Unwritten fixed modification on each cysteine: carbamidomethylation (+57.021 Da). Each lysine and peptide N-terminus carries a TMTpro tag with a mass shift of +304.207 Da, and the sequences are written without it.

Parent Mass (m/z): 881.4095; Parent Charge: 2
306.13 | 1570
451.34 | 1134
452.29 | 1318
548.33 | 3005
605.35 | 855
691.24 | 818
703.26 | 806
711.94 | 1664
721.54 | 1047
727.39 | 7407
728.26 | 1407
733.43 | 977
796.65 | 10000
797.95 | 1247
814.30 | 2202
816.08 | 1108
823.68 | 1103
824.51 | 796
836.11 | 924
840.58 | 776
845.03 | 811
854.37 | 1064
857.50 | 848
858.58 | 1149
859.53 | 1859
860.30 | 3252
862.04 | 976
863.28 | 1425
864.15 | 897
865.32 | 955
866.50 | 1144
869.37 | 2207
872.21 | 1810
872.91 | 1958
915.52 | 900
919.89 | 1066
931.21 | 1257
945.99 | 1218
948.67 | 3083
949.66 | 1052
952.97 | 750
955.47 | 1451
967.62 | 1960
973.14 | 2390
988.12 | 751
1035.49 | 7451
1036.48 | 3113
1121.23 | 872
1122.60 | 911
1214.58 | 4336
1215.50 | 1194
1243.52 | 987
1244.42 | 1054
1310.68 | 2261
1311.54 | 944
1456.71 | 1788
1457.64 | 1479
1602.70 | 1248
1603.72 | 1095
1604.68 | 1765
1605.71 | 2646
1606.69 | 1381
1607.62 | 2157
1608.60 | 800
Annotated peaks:
| m/z | ion |
|---|---|
| 306.13 | y2 |
| 452.29 | b1 |
| 548.33 | y4 |
| 727.39 | b3 |
| 728.26 | b3 isotope |
| 814.30 | b4 |
| 948.67 | y8 |
| 949.66 | y8 isotope |
| 1035.49 | y9 |
| 1036.48 | y9 isotope |
| 1214.58 | b8 |
| 1215.50 | b8 isotope |
| 1310.68 | y11 |
| 1311.54 | y11 isotope |
| 1456.71 | b10 |
| 1457.64 | b10 isotope |
Proposed peptides: {"FCDSPTSDLEMR": "high"}
Share of listed intensity explained: 38% | Cleavages seen: 5 of 11 | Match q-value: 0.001 | From protein: Zinc finger protein 609 (ZNF609, O15014) | Protein's organism: Homo sapiens | Precursor neutral mass: 1760.804 Da | Order taken from the database: C2-D3, P5-D8, L9-E10, M11-R12

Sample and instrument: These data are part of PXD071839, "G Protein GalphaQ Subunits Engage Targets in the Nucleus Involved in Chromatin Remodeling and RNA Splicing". Source organism: Homo sapiens. Proteins were subjected to digestion with trypsin. Which instrument and fragmentation? Orbitrap Fusion and CID. MS2 resolution: low (0.5 m/z tolerance).